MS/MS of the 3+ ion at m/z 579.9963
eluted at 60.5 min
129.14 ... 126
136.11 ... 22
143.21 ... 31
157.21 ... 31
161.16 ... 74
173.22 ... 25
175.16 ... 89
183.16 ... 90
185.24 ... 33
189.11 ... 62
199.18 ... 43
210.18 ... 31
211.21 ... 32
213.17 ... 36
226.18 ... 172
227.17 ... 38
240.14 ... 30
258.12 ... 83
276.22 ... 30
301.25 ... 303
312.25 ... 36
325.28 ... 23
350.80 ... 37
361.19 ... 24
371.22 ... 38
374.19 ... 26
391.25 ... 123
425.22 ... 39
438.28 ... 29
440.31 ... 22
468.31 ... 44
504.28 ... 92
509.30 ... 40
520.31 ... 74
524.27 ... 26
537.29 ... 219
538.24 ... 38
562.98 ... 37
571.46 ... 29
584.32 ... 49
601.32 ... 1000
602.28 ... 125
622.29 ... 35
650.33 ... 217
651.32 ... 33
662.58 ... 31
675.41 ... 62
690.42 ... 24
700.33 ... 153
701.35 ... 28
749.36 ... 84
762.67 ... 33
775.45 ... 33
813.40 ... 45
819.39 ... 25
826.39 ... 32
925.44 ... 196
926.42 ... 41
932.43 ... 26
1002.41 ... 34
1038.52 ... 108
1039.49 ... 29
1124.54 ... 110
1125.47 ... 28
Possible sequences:
* TSSIPKPDVIVPISER | firm, 99%
Modifications: none; Formula: C77H132N20O25; Mass error: -0.1 ppm; Matched intensity: 58%; Cleavages seen: 11 of 15; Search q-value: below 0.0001; Protein: Uncharacterized protein (SPN3US_0103, G5DEJ6); Residues: 31-46; Neutral mass: 1736.967 Da
What each peak is:
175.16 → y1
189.11 → b2
258.12 → b3-H2O
276.22 → b3
301.25 → y5 2+
361.19 → a4
371.22 → b4-H2O
391.25 → y3
504.28 → y4
562.98 → y10 2+
601.32 → y5
602.28 → y5 isotope
675.41 → y12 2+
700.33 → y6
701.35 → y6 isotope
775.45 → y14 2+
813.40 → y7
826.39 → b8
925.44 → b9
926.42 → b9 isotope
1038.52 → b10
1039.49 → b10 isotope
1124.54 → y10
1125.47 → y10 isotope

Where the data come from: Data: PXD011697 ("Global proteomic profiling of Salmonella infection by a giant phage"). The sample under study is from Salmonella phage SPN3US. Conditions of this sample: material: cells; medium: M9CA medium with glucose. The sample was digested using trypsin. Instrument of acquisition: Orbitrap Fusion Lumos. MS2 resolution: low (0.5 m/z tolerance).